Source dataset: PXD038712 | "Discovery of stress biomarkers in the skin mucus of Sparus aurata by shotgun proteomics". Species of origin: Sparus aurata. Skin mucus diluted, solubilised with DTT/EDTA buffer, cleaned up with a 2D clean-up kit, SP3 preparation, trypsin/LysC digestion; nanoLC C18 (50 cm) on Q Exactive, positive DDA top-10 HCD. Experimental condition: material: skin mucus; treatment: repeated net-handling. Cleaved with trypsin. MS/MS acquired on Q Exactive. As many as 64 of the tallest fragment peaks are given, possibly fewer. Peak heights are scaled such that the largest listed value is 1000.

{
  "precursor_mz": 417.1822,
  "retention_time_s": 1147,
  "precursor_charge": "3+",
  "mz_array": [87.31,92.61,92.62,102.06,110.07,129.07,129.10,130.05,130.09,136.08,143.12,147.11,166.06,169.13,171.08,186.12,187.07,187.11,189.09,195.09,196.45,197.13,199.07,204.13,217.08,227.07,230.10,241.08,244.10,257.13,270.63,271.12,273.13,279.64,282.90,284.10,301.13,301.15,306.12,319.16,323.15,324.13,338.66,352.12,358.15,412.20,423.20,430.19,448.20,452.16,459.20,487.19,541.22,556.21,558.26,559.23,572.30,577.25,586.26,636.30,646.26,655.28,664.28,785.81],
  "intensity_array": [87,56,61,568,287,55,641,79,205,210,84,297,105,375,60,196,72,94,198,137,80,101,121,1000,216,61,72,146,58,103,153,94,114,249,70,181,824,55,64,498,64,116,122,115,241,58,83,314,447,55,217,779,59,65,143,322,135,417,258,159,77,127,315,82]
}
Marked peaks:
147.11	y1+
204.13	y2+
319.16	y3+
448.20	y4+
577.25	y5+
664.28	y6+
301.13	b2+
358.15	b3+
487.19	b4+
244.10	b4++
586.26	b5+
129.10	y1-H2O+
130.09	y1-NH3+
186.12	y2-H2O+
187.11	y2-NH3+
301.15	y3-H2O+
430.19	y4-H2O+
559.23	y5-H2O+
646.26	y6-H2O+
324.13	y6-NH3++
655.28	b6-H2O+
273.13	a2+
459.20	a4+
558.26	a5+
187.07	GE internal
189.09	SE-CO internal
195.09	HG internal
199.07	SE-H2O internal
217.08	SE internal
423.20	HGEV internal
102.06	imm. E
110.07	imm. H
136.08	imm. Y
Peptide: YHGEVSEEDGK
Probability correct: 99%
PTMs: none; Chemical formula: C52H76N14O22; Theoretical neutral mass: 1248.5259 Da; Precursor mass error: -0.9 ppm; Matched intensity: 75%; Protein match: Glyceraldehyde-3-phosphate dehydrogenase (GAPDHS, A0A671WFH9); Residues: 55-65; Precursor neutral mass: 1248.525 Da; Order not shown by the fragments: Y1-H2